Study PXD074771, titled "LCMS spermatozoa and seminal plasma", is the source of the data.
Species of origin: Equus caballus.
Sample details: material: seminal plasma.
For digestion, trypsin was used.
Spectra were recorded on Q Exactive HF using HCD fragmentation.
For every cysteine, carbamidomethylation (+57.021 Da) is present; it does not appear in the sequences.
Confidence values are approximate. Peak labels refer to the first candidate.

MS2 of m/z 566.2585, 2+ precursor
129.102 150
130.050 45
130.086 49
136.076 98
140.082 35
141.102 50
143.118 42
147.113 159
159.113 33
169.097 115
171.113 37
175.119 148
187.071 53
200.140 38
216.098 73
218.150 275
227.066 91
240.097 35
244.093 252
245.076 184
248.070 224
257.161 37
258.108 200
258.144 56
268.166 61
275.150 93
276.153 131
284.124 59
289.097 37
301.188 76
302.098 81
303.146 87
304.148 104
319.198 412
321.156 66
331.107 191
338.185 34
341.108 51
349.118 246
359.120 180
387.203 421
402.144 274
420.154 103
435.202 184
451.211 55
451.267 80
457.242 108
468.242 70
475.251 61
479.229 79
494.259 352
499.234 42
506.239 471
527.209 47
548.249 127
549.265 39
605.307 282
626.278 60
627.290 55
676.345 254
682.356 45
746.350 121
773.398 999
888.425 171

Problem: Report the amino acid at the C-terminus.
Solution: Lysine (K)

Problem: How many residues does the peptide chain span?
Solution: A total of 11 residues.

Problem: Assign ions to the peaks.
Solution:
147.11 → y1 +K
435.20 → y3 +CQ
506.24 → y4 +A
605.31 → y5 +V
676.35 → y6 +A
773.40 → y7 +P
387.20 → y7++
888.43 → y8 +D
244.09 → b3 +GGE
359.12 → b4 +D
527.21 → b6 +PA
626.28 → b7 +V
129.10 → y1-H2O
130.09 → y1-NH3
257.16 → y2-H2O
258.14 → y2-NH3
341.11 → b4-H2O
216.10 → a3
141.10 → internal PA-CO
143.12 → internal AV-CO
169.10 → internal PA
171.11 → internal AV
187.07 → internal GE
227.07 → internal ED-H2O
245.08 → internal ED
268.17 → internal PAV
284.12 → internal DPA
289.10 → internal CQ
302.10 → internal GED
499.23 → internal PAVAC
627.29 → internal PAVACQ

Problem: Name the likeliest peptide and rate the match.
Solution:
* GGEDPAVACQK: very strong, 99%